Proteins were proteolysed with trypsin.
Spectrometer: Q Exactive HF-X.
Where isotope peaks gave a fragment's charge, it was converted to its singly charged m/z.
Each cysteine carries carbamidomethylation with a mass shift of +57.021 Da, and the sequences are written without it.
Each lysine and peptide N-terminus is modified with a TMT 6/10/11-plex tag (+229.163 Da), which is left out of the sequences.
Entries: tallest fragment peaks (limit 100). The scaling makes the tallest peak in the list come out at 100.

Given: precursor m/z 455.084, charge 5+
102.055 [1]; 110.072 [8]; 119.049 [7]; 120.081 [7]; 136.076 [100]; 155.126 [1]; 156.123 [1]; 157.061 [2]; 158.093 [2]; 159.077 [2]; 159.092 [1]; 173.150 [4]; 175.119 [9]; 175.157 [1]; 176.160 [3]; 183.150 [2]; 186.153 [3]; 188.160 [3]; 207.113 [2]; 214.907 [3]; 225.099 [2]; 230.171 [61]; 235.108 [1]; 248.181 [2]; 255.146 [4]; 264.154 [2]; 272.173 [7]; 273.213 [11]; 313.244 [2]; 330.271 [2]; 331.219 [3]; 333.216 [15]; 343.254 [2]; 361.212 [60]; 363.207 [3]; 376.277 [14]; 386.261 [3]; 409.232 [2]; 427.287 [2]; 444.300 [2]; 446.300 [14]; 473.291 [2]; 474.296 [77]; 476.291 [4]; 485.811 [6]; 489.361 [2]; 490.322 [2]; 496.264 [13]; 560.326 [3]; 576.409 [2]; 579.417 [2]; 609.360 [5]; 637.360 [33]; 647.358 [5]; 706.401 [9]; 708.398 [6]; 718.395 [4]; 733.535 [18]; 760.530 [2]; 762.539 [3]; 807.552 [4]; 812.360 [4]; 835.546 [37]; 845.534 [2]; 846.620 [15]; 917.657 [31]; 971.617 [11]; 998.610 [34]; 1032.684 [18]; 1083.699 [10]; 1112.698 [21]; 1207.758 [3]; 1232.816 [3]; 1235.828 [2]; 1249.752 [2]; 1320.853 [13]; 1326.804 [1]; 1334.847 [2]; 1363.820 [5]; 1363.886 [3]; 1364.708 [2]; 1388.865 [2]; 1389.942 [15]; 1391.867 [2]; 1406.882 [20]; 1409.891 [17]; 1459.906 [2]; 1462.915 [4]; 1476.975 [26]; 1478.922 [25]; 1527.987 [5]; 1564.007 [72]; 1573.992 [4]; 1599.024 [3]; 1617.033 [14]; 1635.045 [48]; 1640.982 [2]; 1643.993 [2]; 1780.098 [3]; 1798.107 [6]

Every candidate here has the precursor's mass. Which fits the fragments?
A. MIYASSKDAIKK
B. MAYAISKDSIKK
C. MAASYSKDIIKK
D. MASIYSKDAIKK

A. Matches among the b and y ions: 14 for A, 4 for B, 4 for C and 8 for D.

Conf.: almost certain, 99%
Peak identities: Imm-Y (136.076); internal AS (159.077); internal YA-28 (207.113); intact tag (230.171); internal YA (235.108); a(1) (333.216); b(1) (361.212); y(1) (376.277); a(2) (446.300); internal KD (473.291); b(2) (474.296); internal SKD (560.326); a(3) (609.360); b(3) (637.360); internal SSKD (647.358); b(4) (708.398); y(2) (733.535); y(3) (846.620); y(4) (917.657); y(5) (1032.684); y(6) (1389.942); y(7) (1476.975); y(8) (1564.007); y(9)-18 (1617.033); y(9) (1635.045); y(10)-18 (1780.098); y(10) (1798.107)